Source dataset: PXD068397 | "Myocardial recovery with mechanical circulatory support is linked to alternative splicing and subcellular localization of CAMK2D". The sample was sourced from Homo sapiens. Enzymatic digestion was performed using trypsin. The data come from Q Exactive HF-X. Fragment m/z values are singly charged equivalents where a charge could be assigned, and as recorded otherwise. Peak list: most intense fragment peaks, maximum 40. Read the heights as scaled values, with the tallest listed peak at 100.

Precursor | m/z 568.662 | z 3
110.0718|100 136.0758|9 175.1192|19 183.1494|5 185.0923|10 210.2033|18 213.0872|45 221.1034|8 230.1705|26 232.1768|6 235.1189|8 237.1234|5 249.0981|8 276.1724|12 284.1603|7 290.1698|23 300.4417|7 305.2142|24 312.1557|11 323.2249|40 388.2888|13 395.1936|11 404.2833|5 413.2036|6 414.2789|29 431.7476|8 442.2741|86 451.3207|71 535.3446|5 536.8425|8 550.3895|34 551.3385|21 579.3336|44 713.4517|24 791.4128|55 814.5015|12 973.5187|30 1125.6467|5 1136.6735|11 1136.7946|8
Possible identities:
1) (tmtpro)-HHPDVTYVK(tmtpro) (very high, 99%)
Mods: a TMTpro tag on the N-terminus and a TMTpro tag on K9
Chemical formula: C66[13C]14H124N16[15N]4O20
Calculated mass: 1702.9652 Da
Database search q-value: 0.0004
Order taken from the database: P3-D4
What each peak is: 110.0718 [Imm-H]; 136.0758 [Imm-Y]; 185.0923 [int PD-CO]; 213.0872 [int PD]; 235.1189 [int HP]; 290.1698 [b2++]; 305.2142 [tag ion]; 312.1557 [int PDV]; 413.2036 [int PDVT]; 414.2789 [a1+]; 442.2741 [b1+]; 451.3207 [y1+]; 550.3895 [y2+]; 551.3385 [a2+]; 579.3336 [b2+]; 713.4517 [y3+]; 791.4128 [b4+]; 814.5015 [y4+]; 973.5187 [b6-H2O+]; 1125.6467 [y7+]